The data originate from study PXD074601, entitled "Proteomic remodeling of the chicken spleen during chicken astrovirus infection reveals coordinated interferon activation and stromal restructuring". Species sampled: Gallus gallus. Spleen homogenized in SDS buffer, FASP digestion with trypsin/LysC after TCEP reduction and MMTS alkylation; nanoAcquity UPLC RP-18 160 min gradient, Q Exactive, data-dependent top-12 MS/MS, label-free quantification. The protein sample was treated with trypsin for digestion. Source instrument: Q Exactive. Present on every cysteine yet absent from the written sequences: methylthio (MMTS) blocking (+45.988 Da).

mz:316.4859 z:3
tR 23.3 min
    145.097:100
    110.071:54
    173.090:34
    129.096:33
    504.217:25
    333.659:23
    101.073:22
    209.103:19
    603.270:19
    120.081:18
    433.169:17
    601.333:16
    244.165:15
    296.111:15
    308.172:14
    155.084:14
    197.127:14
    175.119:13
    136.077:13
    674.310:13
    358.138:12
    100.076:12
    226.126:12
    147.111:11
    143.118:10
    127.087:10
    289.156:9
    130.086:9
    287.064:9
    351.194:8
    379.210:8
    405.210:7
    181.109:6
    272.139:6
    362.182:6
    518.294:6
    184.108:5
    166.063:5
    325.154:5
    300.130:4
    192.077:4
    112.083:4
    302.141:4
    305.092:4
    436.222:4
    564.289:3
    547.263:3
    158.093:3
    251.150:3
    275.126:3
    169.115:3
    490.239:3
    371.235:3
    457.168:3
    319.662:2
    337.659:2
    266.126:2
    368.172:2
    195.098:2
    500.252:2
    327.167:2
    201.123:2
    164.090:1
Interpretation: TATAVAHCK (confident, 99%)
Modifications: only the fixed ones
Calculated mass: 946.4365 Da
Cleavages seen: 6 of 8
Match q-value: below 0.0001
Protein: Small ribosomal subunit protein uS9 (RPS16, R4GGJ0)
Organism: Gallus gallus
Order not fixed by the main ion series: T1-A2, V5-A6
Ions assigned:
147.11: y1
296.11: y2
433.17: y3
603.27: y5
302.14: y5 2+
674.31: y6
337.66: y6 2+
173.09: b2
130.09: y1-NH3
155.08: b2-H2O
327.17: b4-H2O
145.10: a2
181.11: int(AH-CO)
209.10: int(AH)
287.06: int(HC)
308.17: int(VAH)
379.21: int(AVAH)
457.17: int(VAHC)
110.07: imm H